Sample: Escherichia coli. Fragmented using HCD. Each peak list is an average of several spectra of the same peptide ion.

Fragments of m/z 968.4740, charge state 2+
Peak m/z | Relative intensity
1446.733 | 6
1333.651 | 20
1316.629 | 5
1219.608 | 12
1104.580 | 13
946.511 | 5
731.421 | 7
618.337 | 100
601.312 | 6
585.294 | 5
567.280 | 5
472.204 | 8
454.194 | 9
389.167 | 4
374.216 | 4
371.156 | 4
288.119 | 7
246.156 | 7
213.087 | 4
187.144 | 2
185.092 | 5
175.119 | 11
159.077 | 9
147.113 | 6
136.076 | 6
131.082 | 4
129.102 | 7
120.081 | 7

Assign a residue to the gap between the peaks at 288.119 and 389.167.
Taking the difference yields 101.048, in agreement with threonine (T), residue mass 101.048.

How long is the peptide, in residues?
Length: 18 residues.

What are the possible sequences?
SAETTLNN(+0.98)GTNTIPFQAR - high, 99%

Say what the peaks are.
120.081 (Imm-F), 131.082 (a2), 159.077 (b2), 175.119 (y1), 246.156 (y2), 288.119 (b3), 371.156 (b4-H2O), 374.216 (y3), 389.167 (b4), 472.204 (b5-H2O), 585.294 (b6-H2O), 601.312 (y5-NH3), 618.337 (y5), 731.421 (y6), 946.511 (y8), 1104.580 (y10), 1219.608 (y11), 1316.629 (y12-NH3), 1333.651 (y12), 1446.733 (y13)